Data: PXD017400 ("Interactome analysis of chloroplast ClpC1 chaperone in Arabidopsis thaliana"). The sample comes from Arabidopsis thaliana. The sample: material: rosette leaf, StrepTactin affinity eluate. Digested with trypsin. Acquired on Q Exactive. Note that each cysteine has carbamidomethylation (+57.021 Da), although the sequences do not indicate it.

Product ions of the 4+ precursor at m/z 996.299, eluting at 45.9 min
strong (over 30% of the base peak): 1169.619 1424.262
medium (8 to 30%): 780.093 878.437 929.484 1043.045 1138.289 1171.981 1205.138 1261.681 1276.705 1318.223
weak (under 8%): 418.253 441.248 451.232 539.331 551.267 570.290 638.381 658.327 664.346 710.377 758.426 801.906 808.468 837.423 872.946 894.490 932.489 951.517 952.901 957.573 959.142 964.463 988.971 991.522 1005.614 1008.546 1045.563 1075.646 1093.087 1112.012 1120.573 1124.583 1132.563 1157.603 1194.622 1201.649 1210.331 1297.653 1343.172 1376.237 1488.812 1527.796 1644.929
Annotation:
* 418.253 = y3
* 451.232 = b5-H2O
* 570.290 = b6
* 801.906 = y16(2+)
* 837.423 = y17(2+)
* 872.946 = y18(2+)
* 929.484 = y19(2+)
* 1043.045 = y21(2+)
* 1138.289 = y34(3+)
* 1169.619 = y24(2+)
* 1171.981 = y35(3+)
* 1205.138 = y25(2+)
* 1261.681 = y26(2+)
* 1276.705 = y38(3+)
* 1297.653 = y14-H2O
* 1318.223 = y27(2+)
* 1424.262 = y29(2+)
* 1644.929 = b16
Possible identities:
* GPNSITPNILKPDLIAPGVNILAAWTGAAGPTGLASDSRR - 90%
Mods: none
Explained intensity: 74%
Measured neutral mass: 3981.167 Da
Residues whose order the peaks leave open: G1-P2, N3-I5, P7-K11, P12-D13, P17-V19, N20-I21, W25-D37, S38-R40